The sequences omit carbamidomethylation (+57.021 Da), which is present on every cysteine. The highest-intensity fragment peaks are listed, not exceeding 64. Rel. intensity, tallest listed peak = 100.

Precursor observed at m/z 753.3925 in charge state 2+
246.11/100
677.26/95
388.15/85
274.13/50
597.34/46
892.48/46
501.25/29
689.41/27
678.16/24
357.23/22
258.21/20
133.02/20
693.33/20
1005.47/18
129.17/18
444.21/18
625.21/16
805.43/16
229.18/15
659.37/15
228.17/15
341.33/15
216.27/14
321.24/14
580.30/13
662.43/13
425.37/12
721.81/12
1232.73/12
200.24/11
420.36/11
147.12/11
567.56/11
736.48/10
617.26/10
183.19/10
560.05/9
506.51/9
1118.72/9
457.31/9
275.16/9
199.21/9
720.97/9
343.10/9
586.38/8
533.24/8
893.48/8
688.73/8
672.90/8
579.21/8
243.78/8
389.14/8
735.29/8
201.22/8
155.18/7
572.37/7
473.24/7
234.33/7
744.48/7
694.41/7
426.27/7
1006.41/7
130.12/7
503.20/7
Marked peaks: 147.12 = y1 +K | 234.33 = y2 +S | 321.24 = y3 +S | 420.36 = y4 +V | 580.30 = y5 +C | 677.26 = y6 +P | 805.43 = y7 +K | 892.48 = y8 +S | 1005.47 = y9 +I | 503.20 = y9++ | 1118.72 = y10 +L | 560.05 = y10++ | 1232.73 = y11 +N | 274.13 = b2 +CL | 388.15 = b3 +N | 501.25 = b4 +L | 129.17 = y1-H2O | 659.37 = y6-H2O | 597.34 = b5-NH3 | 133.02 = a1 | 246.11 = a2 | 473.24 = a4 | 586.38 = a5 | 744.48 = prec-H2O++ | 389.14 = b3 isotope | 678.16 = y6 isotope | 893.48 = y8 isotope | 1006.41 = y9 isotope
Peptide call: CLNLISKPCVSSK
P(correct): 99%
PTMs: only the fixed ones | Molecular formula: C63H112N18O20S2 | Monoisotopic mass: 1504.7742 Da | Bond coverage: 11 of 12 | Taxon: Homo sapiens | Order not shown by the fragments: C1-L2

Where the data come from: Species sampled: Homo sapiens. Cells lysed in T-PER with sonication, FASP trypsin digestion, high-pH reversed-phase tip fractionation into six fractions; nanoLC C18 80-min gradient on Orbitrap Fusion Lumos, DDA with HCD and ion-trap MS2. Experimental condition: run type: fraction series; strain: HCCLM3; material: cultured cells; health: hepatocellular carcinoma; medium: DMEM with 10% fetal bovine serum; extract: whole-cell lysate tryptic peptides, high-pH reversed-phase fractionated; fraction: 6. Digestion was done with trypsin. Fragment ions were generated by HCD. The fragment scans are low resolution (about ±0.5 m/z).